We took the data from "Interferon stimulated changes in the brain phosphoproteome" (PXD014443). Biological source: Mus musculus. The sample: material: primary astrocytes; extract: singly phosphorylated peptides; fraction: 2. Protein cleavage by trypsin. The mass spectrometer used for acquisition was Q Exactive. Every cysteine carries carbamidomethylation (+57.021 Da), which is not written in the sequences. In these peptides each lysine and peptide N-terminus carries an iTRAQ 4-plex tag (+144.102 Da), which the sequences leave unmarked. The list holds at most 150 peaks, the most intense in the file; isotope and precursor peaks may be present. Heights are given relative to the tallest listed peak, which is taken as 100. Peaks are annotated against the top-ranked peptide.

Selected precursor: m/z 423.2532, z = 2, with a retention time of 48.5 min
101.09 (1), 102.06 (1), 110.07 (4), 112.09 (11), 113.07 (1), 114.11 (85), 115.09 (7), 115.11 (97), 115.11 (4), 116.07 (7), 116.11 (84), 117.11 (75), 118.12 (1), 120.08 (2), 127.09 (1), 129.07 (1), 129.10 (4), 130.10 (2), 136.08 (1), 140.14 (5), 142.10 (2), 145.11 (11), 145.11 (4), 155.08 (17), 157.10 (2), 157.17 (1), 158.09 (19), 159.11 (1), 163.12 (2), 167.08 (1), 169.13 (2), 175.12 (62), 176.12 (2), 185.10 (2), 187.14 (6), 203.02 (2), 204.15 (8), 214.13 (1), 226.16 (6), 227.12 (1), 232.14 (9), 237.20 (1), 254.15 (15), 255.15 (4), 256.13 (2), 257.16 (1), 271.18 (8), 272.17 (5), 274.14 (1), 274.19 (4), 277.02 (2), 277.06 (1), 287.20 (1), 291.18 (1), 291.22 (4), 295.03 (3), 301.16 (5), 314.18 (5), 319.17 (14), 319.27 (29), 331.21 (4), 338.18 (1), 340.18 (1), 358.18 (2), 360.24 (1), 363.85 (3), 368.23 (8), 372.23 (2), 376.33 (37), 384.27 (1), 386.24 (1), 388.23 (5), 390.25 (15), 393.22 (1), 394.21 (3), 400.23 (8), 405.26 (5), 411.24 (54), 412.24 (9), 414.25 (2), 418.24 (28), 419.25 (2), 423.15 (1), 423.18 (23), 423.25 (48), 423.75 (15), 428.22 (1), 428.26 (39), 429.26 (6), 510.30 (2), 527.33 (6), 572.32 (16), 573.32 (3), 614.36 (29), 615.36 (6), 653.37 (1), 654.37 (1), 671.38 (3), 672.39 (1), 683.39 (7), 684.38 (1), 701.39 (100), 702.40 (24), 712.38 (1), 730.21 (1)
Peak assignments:
y1 +R 175.12
y2 +V 274.19
y3 +G 331.21
y4 +P 428.26
y5 +V 527.33
y6 +S 614.36
b1 +S 232.14
b2 +S 319.17
b3 +V 418.24
b5 +PG 572.32
b6 +V 671.38
y1-NH3 158.09
y2-NH3 257.16
y3-NH3 314.18
y4-NH3 411.24
y5-NH3 510.30
b2-H2O 301.16
b3-H2O 400.23
b6-H2O 653.37
a1 204.15
a2 291.18
a3 390.25
precursor-H2O^2+ 414.25
precursor^2+ 423.25
PG-CO internal 127.09
GV-CO internal 129.10
PG internal 155.08
GV internal 157.10
VPG internal 254.15
imm R-NH3 112.09
tag ion 145.11
reporter 114.11
reporter 115.11
reporter 115.11
reporter 116.11
reporter 117.11
reporter M+1 118.12
y1 M+1 176.12
y4-NH3 M+1 412.24
b3 M+1 419.25
precursor^2+ M+1 423.75
y4 M+1 429.26
b5 M+1 573.32
y6 M+1 615.36
b6 M+1 672.39
Rank 1: SSVPGVR
Confidence in the match: 0.99
Mods: only the fixed ones | Molecular formula: C33[13C]3H64N11[15N]O11 | Calculated mass: 844.4889 Da | Explained intensity: 70% | Bonds covered: 6 of 6 | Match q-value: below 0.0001 | Protein: Vimentin (Vim, P20152) | Taxon: Mus musculus | Order taken from the database: none